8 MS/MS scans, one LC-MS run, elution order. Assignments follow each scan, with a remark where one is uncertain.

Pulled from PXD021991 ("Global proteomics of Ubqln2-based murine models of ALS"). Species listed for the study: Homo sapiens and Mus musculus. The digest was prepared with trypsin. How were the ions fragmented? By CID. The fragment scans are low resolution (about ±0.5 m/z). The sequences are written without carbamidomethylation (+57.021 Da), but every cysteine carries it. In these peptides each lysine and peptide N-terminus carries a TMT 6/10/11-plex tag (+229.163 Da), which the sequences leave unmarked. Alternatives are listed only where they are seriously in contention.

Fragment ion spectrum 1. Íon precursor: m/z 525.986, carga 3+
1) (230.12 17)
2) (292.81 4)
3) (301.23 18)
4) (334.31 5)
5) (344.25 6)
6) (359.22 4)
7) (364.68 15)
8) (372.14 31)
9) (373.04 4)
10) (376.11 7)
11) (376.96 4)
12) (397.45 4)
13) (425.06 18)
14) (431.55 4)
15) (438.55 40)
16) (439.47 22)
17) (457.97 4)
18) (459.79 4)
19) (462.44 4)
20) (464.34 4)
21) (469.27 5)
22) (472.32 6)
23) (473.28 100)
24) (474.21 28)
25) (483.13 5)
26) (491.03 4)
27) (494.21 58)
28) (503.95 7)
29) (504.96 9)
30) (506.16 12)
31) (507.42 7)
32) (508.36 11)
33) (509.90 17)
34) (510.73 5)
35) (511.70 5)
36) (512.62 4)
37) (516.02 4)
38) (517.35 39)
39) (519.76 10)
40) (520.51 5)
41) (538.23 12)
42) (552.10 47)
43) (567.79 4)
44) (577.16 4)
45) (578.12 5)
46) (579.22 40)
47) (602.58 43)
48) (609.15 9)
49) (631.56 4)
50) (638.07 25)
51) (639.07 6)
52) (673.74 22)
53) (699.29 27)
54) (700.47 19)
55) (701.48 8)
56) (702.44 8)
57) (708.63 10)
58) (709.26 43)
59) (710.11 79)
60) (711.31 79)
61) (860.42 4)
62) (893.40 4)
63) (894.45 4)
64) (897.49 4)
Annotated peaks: 473.28 is y2+, 552.10 is b9++, 602.58 is y9++, 438.55 is b7++, 372.14 is b2+, 474.21 is y2+ isotope, 699.29 is y4+, 638.07 is y10++, 301.23 is b1+, 508.36 is b4-H2O+, 519.76 is precursor-H2O+++, 376.11 is y1+, 344.25 is a2+, 469.27 is b3+, 373.04 is b2+ isotope, 359.22 is y1-NH3+
Best candidate: AAPGPPRPEPK with an M+1 precursor (firm)

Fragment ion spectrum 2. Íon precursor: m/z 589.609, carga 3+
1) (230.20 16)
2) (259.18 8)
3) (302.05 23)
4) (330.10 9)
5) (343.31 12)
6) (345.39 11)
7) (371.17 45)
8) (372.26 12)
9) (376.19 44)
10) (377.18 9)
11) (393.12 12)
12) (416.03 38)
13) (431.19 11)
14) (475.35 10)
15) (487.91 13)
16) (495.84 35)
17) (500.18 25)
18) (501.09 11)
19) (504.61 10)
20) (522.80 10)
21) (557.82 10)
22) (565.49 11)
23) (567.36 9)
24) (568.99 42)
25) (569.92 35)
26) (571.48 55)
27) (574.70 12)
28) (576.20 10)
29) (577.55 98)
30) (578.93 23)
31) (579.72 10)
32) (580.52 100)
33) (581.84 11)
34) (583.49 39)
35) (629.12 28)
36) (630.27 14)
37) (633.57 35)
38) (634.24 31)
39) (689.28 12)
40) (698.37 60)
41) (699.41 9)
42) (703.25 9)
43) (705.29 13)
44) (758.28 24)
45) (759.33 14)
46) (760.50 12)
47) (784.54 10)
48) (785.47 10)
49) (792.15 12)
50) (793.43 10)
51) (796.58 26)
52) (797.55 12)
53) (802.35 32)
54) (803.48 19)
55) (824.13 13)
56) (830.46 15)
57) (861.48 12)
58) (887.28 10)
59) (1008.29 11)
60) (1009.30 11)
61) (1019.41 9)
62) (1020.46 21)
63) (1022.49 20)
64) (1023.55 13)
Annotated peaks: 698.37 is b10++, 371.17 is y3+, 376.19 is a2+, 568.99 is b8++, 583.49 is precursor-H2O+++, 633.57 is b9++, 495.84 is b7-H2O++, 629.12 is y5+, 796.58 is b12++, 500.18 is y4+, 758.28 is y6+, 759.33 is y6+ isotope, 630.27 is y5+ isotope, 705.29 is b4+, 487.91 is y8++, 792.15 is b5+, 372.26 is y3+ isotope, 1008.29 is b7+, 504.61 is b7++, 887.28 is y7+
Best candidate: SSDWSSEEEEPVR with an M+1 precursor (firm)

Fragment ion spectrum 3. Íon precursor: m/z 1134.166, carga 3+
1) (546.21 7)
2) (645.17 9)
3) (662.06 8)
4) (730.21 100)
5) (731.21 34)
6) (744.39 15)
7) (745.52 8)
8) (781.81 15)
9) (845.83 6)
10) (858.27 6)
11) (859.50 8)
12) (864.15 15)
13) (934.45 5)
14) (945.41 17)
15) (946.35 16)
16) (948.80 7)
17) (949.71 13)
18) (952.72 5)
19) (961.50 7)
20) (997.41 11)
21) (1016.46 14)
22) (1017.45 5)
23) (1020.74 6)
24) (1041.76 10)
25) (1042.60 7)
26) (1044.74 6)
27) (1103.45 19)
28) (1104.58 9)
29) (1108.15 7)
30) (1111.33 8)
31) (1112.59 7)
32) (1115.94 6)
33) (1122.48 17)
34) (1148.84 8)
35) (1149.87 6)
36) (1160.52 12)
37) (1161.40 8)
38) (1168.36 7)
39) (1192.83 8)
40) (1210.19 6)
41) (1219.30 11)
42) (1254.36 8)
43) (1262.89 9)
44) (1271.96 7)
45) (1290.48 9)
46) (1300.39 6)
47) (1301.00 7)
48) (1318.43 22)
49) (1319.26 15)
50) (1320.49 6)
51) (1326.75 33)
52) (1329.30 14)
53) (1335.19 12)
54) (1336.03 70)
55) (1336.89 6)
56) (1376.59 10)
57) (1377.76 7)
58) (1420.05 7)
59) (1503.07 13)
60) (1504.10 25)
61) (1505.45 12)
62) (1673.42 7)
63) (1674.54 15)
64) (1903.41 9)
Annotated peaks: 730.21 is y6+, 1336.03 is b25++, 731.21 is y6+ isotope, 1326.75 is b25-H2O++, 1103.45 is y11+ or b8+, 945.41 is y9+, 864.15 is y17++, 744.39 is b5+, 1329.30 is y26++, 1016.46 is y10+, 1160.52 is y12+, 1041.76 is y21++, 1376.59 is b11+, 645.17 is b4+, 1192.83 is b21++, 859.50 is b6+, 745.52 is b5+ isotope, 1161.40 is y12+ isotope, 1301.00 is b24++, 1377.76 is b11+ isotope, 948.80 is y19++, 546.21 is y4+, 858.27 is y8+, 1017.45 is y10+ isotope
Best candidate: CSPAVDEDSQ[Deamidated]GQGLNDSSYGSASGAPSQQDR (speculative) or CSPAVDEDSQGQGLN[Deamidated]DSSYGSASGAPSQQDR (speculative) or CSPAVDEDSQGQGLNDSSYGSASGAPSQQDR with an M+1 precursor (speculative) or CSPAVDEDSQGQ[Deamidated]GLNDSSYGSASGAPSQQDR (speculative)

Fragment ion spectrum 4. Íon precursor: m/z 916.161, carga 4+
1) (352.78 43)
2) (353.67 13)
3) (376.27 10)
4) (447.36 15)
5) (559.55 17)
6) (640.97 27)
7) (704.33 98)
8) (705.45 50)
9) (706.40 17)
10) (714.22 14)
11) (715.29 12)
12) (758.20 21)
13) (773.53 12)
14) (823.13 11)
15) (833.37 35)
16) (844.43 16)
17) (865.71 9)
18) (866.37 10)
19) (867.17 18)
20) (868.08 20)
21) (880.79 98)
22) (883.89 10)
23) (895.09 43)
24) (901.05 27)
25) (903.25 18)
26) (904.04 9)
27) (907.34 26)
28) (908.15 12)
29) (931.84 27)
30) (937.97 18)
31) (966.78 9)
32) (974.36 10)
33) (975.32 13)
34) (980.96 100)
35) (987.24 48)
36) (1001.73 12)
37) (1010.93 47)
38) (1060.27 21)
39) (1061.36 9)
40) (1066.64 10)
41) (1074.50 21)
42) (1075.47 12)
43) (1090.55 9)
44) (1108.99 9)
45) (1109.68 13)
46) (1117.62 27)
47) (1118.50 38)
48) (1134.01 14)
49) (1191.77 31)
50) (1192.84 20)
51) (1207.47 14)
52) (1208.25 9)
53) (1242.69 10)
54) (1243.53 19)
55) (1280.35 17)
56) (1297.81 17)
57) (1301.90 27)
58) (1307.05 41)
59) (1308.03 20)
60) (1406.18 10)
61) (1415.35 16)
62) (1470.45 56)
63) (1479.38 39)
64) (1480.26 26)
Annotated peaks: 704.33 is y4+, 1470.45 is b24-H2O++, 705.45 is y4+ isotope, 1010.93 is y15++, 352.78 is y4++, 1307.05 is b21++, 1479.38 is b24++, 833.37 is y5+, 1191.77 is y18++, 1117.62 is b9+, 1301.90 is y20++, 1074.50 is y16++, 1060.27 is b8+ or b17-H2O++, 1243.53 is b20++, 1280.35 is b10+, 1415.35 is b23++, 844.43 is b6+, 447.36 is y2+, 1134.01 is b18++, 1207.47 is b19++, 773.53 is b5+, 1406.18 is b23-H2O++, 376.27 is y1+, 966.78 is y14++, 865.71 is b14++
Best candidate: EGTQQASEGYFSQSQEEEFAQSEEPCAK with a sodium ion in place of a proton (+21.982 Da) (unlocalised) (good)

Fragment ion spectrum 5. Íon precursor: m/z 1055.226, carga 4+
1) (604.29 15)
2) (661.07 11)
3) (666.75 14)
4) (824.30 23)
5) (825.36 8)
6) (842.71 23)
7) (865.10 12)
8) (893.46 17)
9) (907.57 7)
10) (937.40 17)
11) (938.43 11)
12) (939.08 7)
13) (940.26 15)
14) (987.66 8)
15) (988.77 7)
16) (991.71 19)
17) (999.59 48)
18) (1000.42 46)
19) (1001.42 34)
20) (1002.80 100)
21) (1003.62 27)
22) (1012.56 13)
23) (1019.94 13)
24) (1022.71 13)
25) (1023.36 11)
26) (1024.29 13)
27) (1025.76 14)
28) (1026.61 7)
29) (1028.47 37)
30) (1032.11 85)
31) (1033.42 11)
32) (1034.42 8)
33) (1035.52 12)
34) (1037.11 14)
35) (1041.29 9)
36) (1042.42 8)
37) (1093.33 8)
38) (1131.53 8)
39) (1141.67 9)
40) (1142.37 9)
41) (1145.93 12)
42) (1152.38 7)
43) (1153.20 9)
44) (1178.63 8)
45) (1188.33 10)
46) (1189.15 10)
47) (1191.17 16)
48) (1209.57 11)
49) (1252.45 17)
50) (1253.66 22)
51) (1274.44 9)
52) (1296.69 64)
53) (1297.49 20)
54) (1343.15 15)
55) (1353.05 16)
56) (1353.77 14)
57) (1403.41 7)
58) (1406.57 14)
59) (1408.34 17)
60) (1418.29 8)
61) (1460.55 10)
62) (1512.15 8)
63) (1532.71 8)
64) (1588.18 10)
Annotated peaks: 1002.80 is y26+++, 999.59 is y17++, 824.30 is b6+, 1252.45 is y21++, 893.46 is y15++, 937.40 is b7+, 1353.05 is y23++, 1024.29 is b8+, 938.43 is b7+ isotope, 1209.57 is b10+, 1460.55 is y25++, 1188.33 is y20++, 825.36 is b6+ isotope, 1152.38 is b9+
Best candidate: YASSGELSQGSSQLSEDFDPDEHSLQGSELDDERDR with an M+3 precursor (good)

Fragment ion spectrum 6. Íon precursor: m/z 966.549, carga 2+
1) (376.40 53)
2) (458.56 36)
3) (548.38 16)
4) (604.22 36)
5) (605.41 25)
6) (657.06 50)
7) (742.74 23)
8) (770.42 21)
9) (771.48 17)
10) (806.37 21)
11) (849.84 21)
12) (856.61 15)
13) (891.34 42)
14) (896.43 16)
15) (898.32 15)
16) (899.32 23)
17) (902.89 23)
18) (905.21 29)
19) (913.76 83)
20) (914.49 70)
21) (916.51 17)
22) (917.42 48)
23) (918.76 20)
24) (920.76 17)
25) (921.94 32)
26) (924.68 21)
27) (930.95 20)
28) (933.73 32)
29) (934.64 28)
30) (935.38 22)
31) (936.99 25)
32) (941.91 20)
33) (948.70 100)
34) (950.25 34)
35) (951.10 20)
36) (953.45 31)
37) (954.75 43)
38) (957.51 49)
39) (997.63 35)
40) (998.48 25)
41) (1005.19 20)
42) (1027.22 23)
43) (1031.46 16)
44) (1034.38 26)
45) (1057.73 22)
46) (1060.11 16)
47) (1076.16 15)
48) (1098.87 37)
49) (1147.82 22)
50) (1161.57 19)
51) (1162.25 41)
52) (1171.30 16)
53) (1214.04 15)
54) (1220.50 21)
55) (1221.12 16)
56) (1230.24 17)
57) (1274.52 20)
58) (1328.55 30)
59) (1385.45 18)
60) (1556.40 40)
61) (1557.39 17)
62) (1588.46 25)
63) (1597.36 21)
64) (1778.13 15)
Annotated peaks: 376.40 is y1+, 957.51 is precursor-H2O++, 604.22 is y3+, 458.56 is b2+, 997.63 is b7+, 998.48 is b7+ isotope, 770.42 is b5+, 806.37 is y5+, 1161.57 is y8+, 916.51 is y6-H2O+
Best candidate: DLAQLQVQSDLDK with an M+1 precursor (firm)

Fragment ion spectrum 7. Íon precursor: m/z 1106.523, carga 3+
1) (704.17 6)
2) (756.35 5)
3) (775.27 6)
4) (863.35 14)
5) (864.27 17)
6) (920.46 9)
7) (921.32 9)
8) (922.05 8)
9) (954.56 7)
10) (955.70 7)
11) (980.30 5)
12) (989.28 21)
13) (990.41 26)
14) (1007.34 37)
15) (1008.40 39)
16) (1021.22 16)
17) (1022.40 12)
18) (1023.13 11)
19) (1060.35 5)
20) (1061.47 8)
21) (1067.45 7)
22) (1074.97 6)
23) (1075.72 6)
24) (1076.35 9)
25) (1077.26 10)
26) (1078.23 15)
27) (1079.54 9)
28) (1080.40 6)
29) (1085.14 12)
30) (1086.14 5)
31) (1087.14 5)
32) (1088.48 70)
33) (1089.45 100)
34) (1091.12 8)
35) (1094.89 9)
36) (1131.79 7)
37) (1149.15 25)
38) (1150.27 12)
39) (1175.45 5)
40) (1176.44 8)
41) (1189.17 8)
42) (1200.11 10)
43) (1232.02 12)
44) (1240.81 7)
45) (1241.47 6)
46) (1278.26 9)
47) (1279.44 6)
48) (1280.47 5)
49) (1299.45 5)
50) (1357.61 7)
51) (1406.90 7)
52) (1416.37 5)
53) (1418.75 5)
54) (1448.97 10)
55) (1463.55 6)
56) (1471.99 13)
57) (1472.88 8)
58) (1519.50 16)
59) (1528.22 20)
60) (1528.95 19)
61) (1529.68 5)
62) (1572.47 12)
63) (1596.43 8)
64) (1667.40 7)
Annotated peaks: 990.41 is y19-H2O++, 1149.15 is y11+, 989.28 is b7+, 1528.22 is b28++, 1021.22 is y9+, 1471.99 is b27++, 1022.40 is y9+ isotope, 1150.27 is y11+ isotope, 1278.26 is y12+, 920.46 is y8+, 1357.61 is b25++, 704.17 is y6+, 1279.44 is y12+ isotope, 1175.45 is b9+, 756.35 is b5-H2O+
Best candidate: TTQDVNTGEGSEFADSGIEGATTDTDLLSR with an M+1 precursor (fair)

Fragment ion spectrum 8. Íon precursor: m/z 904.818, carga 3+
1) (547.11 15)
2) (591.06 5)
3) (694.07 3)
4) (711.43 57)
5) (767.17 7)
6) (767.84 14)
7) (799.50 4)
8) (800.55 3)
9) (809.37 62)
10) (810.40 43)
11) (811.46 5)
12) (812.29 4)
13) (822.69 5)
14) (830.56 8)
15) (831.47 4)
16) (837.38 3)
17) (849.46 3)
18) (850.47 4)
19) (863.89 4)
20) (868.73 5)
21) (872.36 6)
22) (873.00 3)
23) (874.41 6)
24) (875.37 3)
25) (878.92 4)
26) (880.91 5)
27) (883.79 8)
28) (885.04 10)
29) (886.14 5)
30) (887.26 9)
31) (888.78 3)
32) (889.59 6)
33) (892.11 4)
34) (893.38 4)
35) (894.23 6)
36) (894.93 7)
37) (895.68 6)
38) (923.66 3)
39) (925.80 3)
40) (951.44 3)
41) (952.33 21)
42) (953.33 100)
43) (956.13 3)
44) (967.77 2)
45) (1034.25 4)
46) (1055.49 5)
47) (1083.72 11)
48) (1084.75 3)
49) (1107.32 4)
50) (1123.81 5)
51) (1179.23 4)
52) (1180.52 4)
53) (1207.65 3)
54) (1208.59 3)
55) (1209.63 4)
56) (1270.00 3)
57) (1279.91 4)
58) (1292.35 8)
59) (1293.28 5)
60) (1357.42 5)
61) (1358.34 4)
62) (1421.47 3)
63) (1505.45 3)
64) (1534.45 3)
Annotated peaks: no ion series assigned
Best candidate: no reliable match